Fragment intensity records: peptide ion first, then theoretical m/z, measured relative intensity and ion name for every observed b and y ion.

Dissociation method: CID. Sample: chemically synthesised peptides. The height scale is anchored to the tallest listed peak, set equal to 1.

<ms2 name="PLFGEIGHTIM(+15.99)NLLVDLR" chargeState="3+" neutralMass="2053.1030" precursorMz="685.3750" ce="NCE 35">
<ions>
  <peak mz="202.119" intensity="0.01" assignment="y3++"/>
  <peak mz="211.144" intensity="0.06" assignment="b2"/>
  <peak mz="288.203" intensity="0.30" assignment="y2"/>
  <peak mz="308.195" intensity="0.01" assignment="y5++"/>
  <peak mz="358.213" intensity="0.11" assignment="b3"/>
  <peak mz="403.230" intensity="0.12" assignment="y3"/>
  <peak mz="415.234" intensity="0.17" assignment="b4"/>
  <peak mz="426.224" intensity="0.06" assignment="b8++"/>
  <peak mz="476.748" intensity="0.09" assignment="b9++"/>
  <peak mz="495.276" intensity="0.08" assignment="y8++"/>
  <peak mz="502.298" intensity="0.17" assignment="y4"/>
  <peak mz="533.290" intensity="0.04" assignment="b10++"/>
  <peak mz="544.277" intensity="0.11" assignment="b5"/>
  <peak mz="551.818" intensity="0.02" assignment="y9++"/>
  <peak mz="602.342" intensity="0.06" assignment="y10++"/>
  <peak mz="606.808" intensity="0.10" assignment="b11++"/>
  <peak mz="615.382" intensity="0.37" assignment="y5"/>
  <peak mz="657.361" intensity="0.59" assignment="b6"/>
  <peak mz="663.829" intensity="0.41" assignment="b12++"/>
  <peak mz="670.871" intensity="0.13" assignment="y11++"/>
  <peak mz="699.382" intensity="0.07" assignment="y12++"/>
  <peak mz="714.382" intensity="0.03" assignment="b7"/>
  <peak mz="720.371" intensity="0.33" assignment="b13++"/>
  <peak mz="728.466" intensity="0.07" assignment="y6"/>
  <peak mz="755.924" intensity="0.04" assignment="y13++"/>
  <peak mz="776.913" intensity="0.19" assignment="b14++"/>
  <peak mz="820.445" intensity="0.05" assignment="y14++"/>
  <peak mz="826.447" intensity="0.06" assignment="b15++"/>
  <peak mz="842.509" intensity="0.08" assignment="y7"/>
  <peak mz="848.956" intensity="0.28" assignment="y15++"/>
  <peak mz="851.441" intensity="0.06" assignment="b8"/>
  <peak mz="883.961" intensity="0.28" assignment="b16++"/>
  <peak mz="922.490" intensity="1.00" assignment="y16++"/>
  <peak mz="940.503" intensity="0.04" assignment="b17++"/>
  <peak mz="952.489" intensity="0.04" assignment="b9"/>
  <peak mz="979.032" intensity="0.04" assignment="y17++"/>
  <peak mz="989.545" intensity="0.08" assignment="y8"/>
  <peak mz="1065.573" intensity="0.03" assignment="b10"/>
  <peak mz="1102.629" intensity="0.03" assignment="y9"/>
  <peak mz="1203.677" intensity="0.01" assignment="y10"/>
  <peak mz="1212.608" intensity="0.02" assignment="b11"/>
  <peak mz="1326.651" intensity="0.02" assignment="b12"/>
  <peak mz="1340.735" intensity="0.01" assignment="y11"/>
  <peak mz="1397.757" intensity="0.01" assignment="y12"/>
  <peak mz="1439.735" intensity="0.01" assignment="b13"/>
</ions>
</ms2>

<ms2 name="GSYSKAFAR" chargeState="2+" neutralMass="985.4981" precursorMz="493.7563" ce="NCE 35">
<ions>
  <peak mz="145.061" intensity="0.01" assignment="b2"/>
  <peak mz="175.119" intensity="0.06" assignment="y1"/>
  <peak mz="246.156" intensity="0.06" assignment="y2"/>
  <peak mz="262.129" intensity="0.02" assignment="b5++"/>
  <peak mz="296.682" intensity="0.06" assignment="y5++"/>
  <peak mz="308.124" intensity="0.03" assignment="b3"/>
  <peak mz="340.198" intensity="0.14" assignment="y6++"/>
  <peak mz="371.182" intensity="0.01" assignment="b7++"/>
  <peak mz="393.224" intensity="0.31" assignment="y3"/>
  <peak mz="395.156" intensity="0.11" assignment="b4"/>
  <peak mz="406.701" intensity="0.01" assignment="b8++"/>
  <peak mz="421.730" intensity="0.48" assignment="y7++"/>
  <peak mz="464.262" intensity="1.00" assignment="y4"/>
  <peak mz="465.246" intensity="0.37" assignment="y8++"/>
  <peak mz="523.251" intensity="0.03" assignment="b5"/>
  <peak mz="592.357" intensity="0.43" assignment="y5"/>
  <peak mz="594.288" intensity="0.08" assignment="b6"/>
  <peak mz="679.389" intensity="0.55" assignment="y6"/>
  <peak mz="741.357" intensity="0.02" assignment="b7"/>
  <peak mz="812.394" intensity="0.04" assignment="b8"/>
  <peak mz="842.452" intensity="0.08" assignment="y7"/>
  <peak mz="929.484" intensity="0.01" assignment="y8"/>
</ions>
</ms2>

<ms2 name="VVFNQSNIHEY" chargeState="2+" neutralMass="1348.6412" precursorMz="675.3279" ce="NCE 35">
<ions>
  <peak mz="199.144" intensity="0.05" assignment="b2"/>
  <peak mz="311.124" intensity="0.01" assignment="y2"/>
  <peak mz="338.158" intensity="0.01" assignment="y5++"/>
  <peak mz="346.213" intensity="0.05" assignment="b3"/>
  <peak mz="445.704" intensity="0.01" assignment="y7++"/>
  <peak mz="448.183" intensity="0.49" assignment="y3"/>
  <peak mz="460.255" intensity="0.07" assignment="b4"/>
  <peak mz="502.725" intensity="0.03" assignment="y8++"/>
  <peak mz="561.267" intensity="0.12" assignment="y4"/>
  <peak mz="576.259" intensity="1.00" assignment="y9++"/>
  <peak mz="584.791" intensity="0.22" assignment="b10++"/>
  <peak mz="588.314" intensity="0.13" assignment="b5"/>
  <peak mz="625.794" intensity="0.06" assignment="y10++"/>
  <peak mz="675.310" intensity="0.01" assignment="y5"/>
  <peak mz="675.346" intensity="0.01" assignment="b6"/>
  <peak mz="762.342" intensity="0.34" assignment="y6"/>
  <peak mz="789.389" intensity="0.03" assignment="b7"/>
  <peak mz="890.400" intensity="0.12" assignment="y7"/>
  <peak mz="902.473" intensity="0.20" assignment="b8"/>
  <peak mz="1004.443" intensity="0.22" assignment="y8"/>
  <peak mz="1039.532" intensity="0.06" assignment="b9"/>
  <peak mz="1151.512" intensity="0.33" assignment="y9"/>
  <peak mz="1168.575" intensity="0.01" assignment="b10"/>
  <peak mz="1250.580" intensity="0.01" assignment="y10"/>
</ions>
</ms2>

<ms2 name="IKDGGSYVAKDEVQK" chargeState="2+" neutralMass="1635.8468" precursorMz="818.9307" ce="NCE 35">
<ions>
  <peak mz="242.186" intensity="0.04" assignment="b2"/>
  <peak mz="275.171" intensity="0.12" assignment="y2"/>
  <peak mz="357.213" intensity="0.14" assignment="b3"/>
  <peak mz="374.240" intensity="0.14" assignment="y3"/>
  <peak mz="409.224" intensity="0.03" assignment="y7++"/>
  <peak mz="410.714" intensity="0.01" assignment="b8++"/>
  <peak mz="414.235" intensity="0.05" assignment="b4"/>
  <peak mz="446.232" intensity="0.03" assignment="b9++"/>
  <peak mz="458.759" intensity="0.02" assignment="y8++"/>
  <peak mz="471.256" intensity="0.01" assignment="b5"/>
  <peak mz="503.282" intensity="0.38" assignment="y4"/>
  <peak mz="540.290" intensity="0.05" assignment="y9++"/>
  <peak mz="558.288" intensity="0.06" assignment="b6"/>
  <peak mz="618.309" intensity="0.25" assignment="y5"/>
  <peak mz="640.828" intensity="0.47" assignment="y12++"/>
  <peak mz="681.849" intensity="0.11" assignment="b13++"/>
  <peak mz="698.341" intensity="0.46" assignment="y13++"/>
  <peak mz="721.352" intensity="0.41" assignment="b7"/>
  <peak mz="746.404" intensity="1.00" assignment="y6"/>
  <peak mz="762.389" intensity="0.39" assignment="y14++"/>
  <peak mz="891.457" intensity="0.24" assignment="b9"/>
  <peak mz="916.510" intensity="0.35" assignment="y8"/>
  <peak mz="1019.552" intensity="0.20" assignment="b10"/>
  <peak mz="1079.573" intensity="0.22" assignment="y9"/>
  <peak mz="1134.579" intensity="0.43" assignment="b11"/>
  <peak mz="1166.605" intensity="0.12" assignment="y10"/>
  <peak mz="1223.627" intensity="0.14" assignment="y11"/>
  <peak mz="1263.622" intensity="0.12" assignment="b12"/>
  <peak mz="1280.648" intensity="0.48" assignment="y12"/>
  <peak mz="1362.690" intensity="0.35" assignment="b13"/>
  <peak mz="1395.675" intensity="0.21" assignment="y13"/>
  <peak mz="1490.749" intensity="0.15" assignment="b14"/>
</ions>
</ms2>

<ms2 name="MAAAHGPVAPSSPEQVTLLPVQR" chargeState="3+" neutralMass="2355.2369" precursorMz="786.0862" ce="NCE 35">
<ions>
  <peak mz="250.153" intensity="0.01" assignment="y4++"/>
  <peak mz="274.122" intensity="0.01" assignment="b3"/>
  <peak mz="303.178" intensity="0.01" assignment="y2"/>
  <peak mz="306.695" intensity="0.01" assignment="y5++"/>
  <peak mz="345.159" intensity="0.01" assignment="b4"/>
  <peak mz="363.237" intensity="0.01" assignment="y6++"/>
  <peak mz="368.184" intensity="0.01" assignment="b8++"/>
  <peak mz="402.246" intensity="0.01" assignment="y3"/>
  <peak mz="403.703" intensity="0.01" assignment="b9++"/>
  <peak mz="413.761" intensity="0.01" assignment="y7++"/>
  <peak mz="452.229" intensity="0.01" assignment="b10++"/>
  <peak mz="482.218" intensity="0.02" assignment="b5"/>
  <peak mz="495.745" intensity="0.01" assignment="b11++"/>
  <peak mz="499.299" intensity="0.73" assignment="y4"/>
  <peak mz="527.324" intensity="0.01" assignment="y9++"/>
  <peak mz="539.240" intensity="0.01" assignment="b6"/>
  <peak mz="539.261" intensity="0.01" assignment="b12++"/>
  <peak mz="587.787" intensity="0.01" assignment="b13++"/>
  <peak mz="612.383" intensity="0.32" assignment="y5"/>
  <peak mz="636.292" intensity="0.01" assignment="b7"/>
  <peak mz="640.372" intensity="0.10" assignment="y11++"/>
  <peak mz="652.309" intensity="0.01" assignment="b14++"/>
  <peak mz="683.888" intensity="0.02" assignment="y12++"/>
  <peak mz="716.338" intensity="0.07" assignment="b15++"/>
  <peak mz="725.467" intensity="0.15" assignment="y6"/>
  <peak mz="727.404" intensity="0.01" assignment="y13++"/>
  <peak mz="735.361" intensity="0.04" assignment="b8"/>
  <peak mz="765.872" intensity="0.43" assignment="b16++"/>
  <peak mz="775.930" intensity="0.13" assignment="y14++"/>
  <peak mz="806.398" intensity="0.11" assignment="b9"/>
  <peak mz="811.449" intensity="0.04" assignment="y15++"/>
  <peak mz="826.515" intensity="0.31" assignment="y7"/>
  <peak mz="860.983" intensity="0.03" assignment="y16++"/>
  <peak mz="872.938" intensity="0.38" assignment="b18++"/>
  <peak mz="903.451" intensity="0.01" assignment="b10"/>
  <peak mz="909.510" intensity="0.01" assignment="y17++"/>
  <peak mz="925.583" intensity="0.06" assignment="y8"/>
  <peak mz="929.480" intensity="1.00" assignment="b19++"/>
  <peak mz="938.020" intensity="0.01" assignment="y18++"/>
  <peak mz="978.006" intensity="0.01" assignment="b20++"/>
  <peak mz="990.483" intensity="0.01" assignment="b11"/>
  <peak mz="1042.068" intensity="0.01" assignment="y20++"/>
  <peak mz="1053.641" intensity="0.02" assignment="y9"/>
  <peak mz="1077.515" intensity="0.07" assignment="b12"/>
  <peak mz="1077.587" intensity="0.07" assignment="y21++"/>
  <peak mz="1113.105" intensity="0.01" assignment="y22++"/>
  <peak mz="1174.567" intensity="0.01" assignment="b13"/>
  <peak mz="1182.684" intensity="0.01" assignment="y10"/>
  <peak mz="1279.737" intensity="0.01" assignment="y11"/>
  <peak mz="1303.610" intensity="0.01" assignment="b14"/>
  <peak mz="1366.769" intensity="0.01" assignment="y12"/>
  <peak mz="1431.669" intensity="0.01" assignment="b15"/>
  <peak mz="1453.801" intensity="0.01" assignment="y13"/>
  <peak mz="1720.959" intensity="0.01" assignment="y16"/>
  <peak mz="1857.953" intensity="0.01" assignment="b19"/>
</ions>
</ms2>

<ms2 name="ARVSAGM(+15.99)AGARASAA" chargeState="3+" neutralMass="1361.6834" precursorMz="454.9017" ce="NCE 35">
<ions>
  <peak mz="161.092" intensity="0.06" assignment="y2"/>
  <peak mz="207.627" intensity="0.01" assignment="b4++"/>
  <peak mz="228.146" intensity="0.01" assignment="b2"/>
  <peak mz="243.145" intensity="0.01" assignment="b5++"/>
  <peak mz="248.124" intensity="0.01" assignment="y3"/>
  <peak mz="271.656" intensity="0.01" assignment="b6++"/>
  <peak mz="273.653" intensity="0.01" assignment="y6++"/>
  <peak mz="302.164" intensity="0.07" assignment="y7++"/>
  <peak mz="319.161" intensity="0.02" assignment="y4"/>
  <peak mz="327.214" intensity="0.01" assignment="b3"/>
  <peak mz="337.683" intensity="0.13" assignment="y8++"/>
  <peak mz="345.174" intensity="0.41" assignment="b7++"/>
  <peak mz="380.692" intensity="0.47" assignment="b8++"/>
  <peak mz="409.203" intensity="0.27" assignment="b9++"/>
  <peak mz="411.200" intensity="0.06" assignment="y9++"/>
  <peak mz="439.711" intensity="0.05" assignment="y10++"/>
  <peak mz="444.721" intensity="0.03" assignment="b10++"/>
  <peak mz="475.230" intensity="0.05" assignment="y11++"/>
  <peak mz="475.262" intensity="0.05" assignment="y5"/>
  <peak mz="485.283" intensity="0.01" assignment="b5"/>
  <peak mz="522.772" intensity="0.12" assignment="b11++"/>
  <peak mz="542.305" intensity="0.04" assignment="b6"/>
  <peak mz="546.299" intensity="0.11" assignment="y6"/>
  <peak mz="558.291" intensity="0.12" assignment="b12++"/>
  <peak mz="568.280" intensity="0.01" assignment="y13++"/>
  <peak mz="601.807" intensity="0.86" assignment="b13++"/>
  <peak mz="603.321" intensity="0.44" assignment="y7"/>
  <peak mz="637.325" intensity="1.00" assignment="b14++"/>
  <peak mz="646.330" intensity="0.01" assignment="y14++"/>
  <peak mz="674.358" intensity="0.21" assignment="y8"/>
  <peak mz="689.340" intensity="0.09" assignment="b7"/>
  <peak mz="760.377" intensity="0.03" assignment="b8"/>
  <peak mz="821.393" intensity="0.01" assignment="y9"/>
</ions>
</ms2>

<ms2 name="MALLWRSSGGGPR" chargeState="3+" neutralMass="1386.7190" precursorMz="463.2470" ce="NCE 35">
<ions>
  <peak mz="175.119" intensity="0.07" assignment="y1"/>
  <peak mz="193.611" intensity="0.01" assignment="y4++"/>
  <peak mz="203.085" intensity="0.13" assignment="b2"/>
  <peak mz="222.122" intensity="0.01" assignment="y5++"/>
  <peak mz="265.638" intensity="0.01" assignment="y6++"/>
  <peak mz="272.172" intensity="0.01" assignment="y2"/>
  <peak mz="309.154" intensity="0.01" assignment="y7++"/>
  <peak mz="316.169" intensity="0.15" assignment="b3"/>
  <peak mz="329.193" intensity="0.01" assignment="y3"/>
  <peak mz="386.215" intensity="0.06" assignment="y4"/>
  <peak mz="386.220" intensity="0.06" assignment="b6++"/>
  <peak mz="387.204" intensity="0.08" assignment="y8++"/>
  <peak mz="429.253" intensity="0.09" assignment="b4"/>
  <peak mz="443.236" intensity="0.05" assignment="y5"/>
  <peak mz="473.252" intensity="0.01" assignment="b8++"/>
  <peak mz="480.244" intensity="0.39" assignment="y9++"/>
  <peak mz="501.763" intensity="0.01" assignment="b9++"/>
  <peak mz="530.268" intensity="0.02" assignment="y6"/>
  <peak mz="530.274" intensity="0.02" assignment="b10++"/>
  <peak mz="536.786" intensity="0.29" assignment="y10++"/>
  <peak mz="593.328" intensity="1.00" assignment="y11++"/>
  <peak mz="615.332" intensity="0.02" assignment="b5"/>
  <peak mz="617.300" intensity="0.03" assignment="y7"/>
  <peak mz="628.847" intensity="0.41" assignment="y12++"/>
  <peak mz="771.433" intensity="0.01" assignment="b6"/>
  <peak mz="773.401" intensity="0.01" assignment="y8"/>
  <peak mz="858.465" intensity="0.01" assignment="b7"/>
</ions>
</ms2>